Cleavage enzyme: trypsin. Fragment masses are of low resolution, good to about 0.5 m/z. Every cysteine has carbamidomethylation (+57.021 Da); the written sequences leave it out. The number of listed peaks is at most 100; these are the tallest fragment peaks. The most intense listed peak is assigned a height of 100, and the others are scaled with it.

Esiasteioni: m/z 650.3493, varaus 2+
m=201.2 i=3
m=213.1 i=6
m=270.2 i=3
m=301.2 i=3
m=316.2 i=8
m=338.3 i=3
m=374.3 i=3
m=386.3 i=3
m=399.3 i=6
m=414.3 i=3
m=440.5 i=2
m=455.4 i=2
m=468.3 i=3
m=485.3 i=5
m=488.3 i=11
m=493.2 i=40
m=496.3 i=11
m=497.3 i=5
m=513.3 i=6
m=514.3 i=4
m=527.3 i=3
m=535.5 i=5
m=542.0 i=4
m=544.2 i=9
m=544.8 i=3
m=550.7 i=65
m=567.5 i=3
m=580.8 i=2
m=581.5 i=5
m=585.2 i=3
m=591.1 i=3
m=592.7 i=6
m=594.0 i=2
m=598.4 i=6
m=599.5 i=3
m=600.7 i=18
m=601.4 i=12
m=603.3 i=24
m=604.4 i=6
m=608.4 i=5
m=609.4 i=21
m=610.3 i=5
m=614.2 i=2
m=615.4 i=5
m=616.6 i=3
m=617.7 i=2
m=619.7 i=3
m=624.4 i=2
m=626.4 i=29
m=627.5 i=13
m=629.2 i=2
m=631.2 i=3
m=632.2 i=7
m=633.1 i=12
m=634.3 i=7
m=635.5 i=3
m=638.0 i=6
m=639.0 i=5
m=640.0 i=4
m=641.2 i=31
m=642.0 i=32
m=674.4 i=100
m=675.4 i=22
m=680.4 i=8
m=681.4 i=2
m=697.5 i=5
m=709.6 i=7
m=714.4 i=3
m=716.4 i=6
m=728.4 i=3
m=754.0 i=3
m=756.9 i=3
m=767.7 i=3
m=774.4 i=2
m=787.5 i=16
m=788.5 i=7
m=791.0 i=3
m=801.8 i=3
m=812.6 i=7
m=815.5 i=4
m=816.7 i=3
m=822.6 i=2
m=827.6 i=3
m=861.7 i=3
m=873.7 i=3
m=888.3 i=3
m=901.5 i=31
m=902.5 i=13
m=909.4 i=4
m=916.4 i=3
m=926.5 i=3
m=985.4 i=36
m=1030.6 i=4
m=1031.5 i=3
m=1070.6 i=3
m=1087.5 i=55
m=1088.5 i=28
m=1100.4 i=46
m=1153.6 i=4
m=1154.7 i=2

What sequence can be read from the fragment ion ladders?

Precursor at m/z 650.3493 and 2+, hence neutral mass 1298.684 Da.

y series read C-terminus first; origin at water plus a proton (19.018):
y(n) 374.3: +355.3 = unidentified residues
y(n) 488.3: +114.0 = N
y(n) 603.3: +115.0 = D
y(n) 674.4: +71.1 = A
y(n) 787.5: +113.1 = L/I
y(n) 901.5: +114.0 = N
y(n) 1030.6: +129.1 = E
y(n) 1087.5: +56.9 = G
Last y ion to whole peptide (MH+): 212.2 = a gap (could be D + P, or L/I + V, in either order)

Starting from a proton (1.007), the b series reads from the N-terminus:
b2 213.1: +212.1 = a gap (could be D + P, or L/I + V, in either order)
b3 270.2: +57.1 = G
b4 399.3: +129.1 = E
b5 513.3: +114.0 = N
b6 626.4: +113.1 = L/I
b7 697.5: +71.1 = A
b8 812.6: +115.1 = D
b9 926.5: +113.9 = N
b(n) 1153.6: +227.1 = a gap (could be A + R, or K/Q + V, or L/I + N, in either order)
Step from the final b ion to the whole peptide (MH+ - H2O): 128.1 = K/Q

That gives <gap 212.1>GENLADN<gap 227.1>(K/Q); these steps do not settle the rest. Leu and Ile weigh the same, so both are written L.

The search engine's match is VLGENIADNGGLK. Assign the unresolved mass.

212.1 Da is VL, whose residues add up to 212.152.
227.1 Da is GGL, whose residues add up to 227.127.
Peptide mass: 1298.683 Da (calculated).

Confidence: confident, 99%
Fragment matches:
ion	m/z
b2	213.1
b3	270.2
y4	374.3
b4	399.3
a5	485.3
y5	488.3
b5-NH3	496.3
b5	513.3
y11++	544.2
y12++	600.7
y6	603.3
y6 iso1	604.4
b6-H2O	608.4
b6-NH3	609.4
b6-NH3 iso1	610.3
b6	626.4
b6 iso1	627.5
precursor-H2O++	641.2
y7	674.4
y7 iso1	675.4
b7-NH3	680.4
b7-NH3 iso1	681.4
b7	697.5
y8	787.5
y8 iso1	788.5
b8	812.6
y9	901.5
y9 iso1	902.5
b9-NH3	909.4
b9	926.5
y10	1030.6
y10 iso1	1031.5
y11	1087.5
y11 iso1	1088.5
b12	1153.6
b12 iso1	1154.7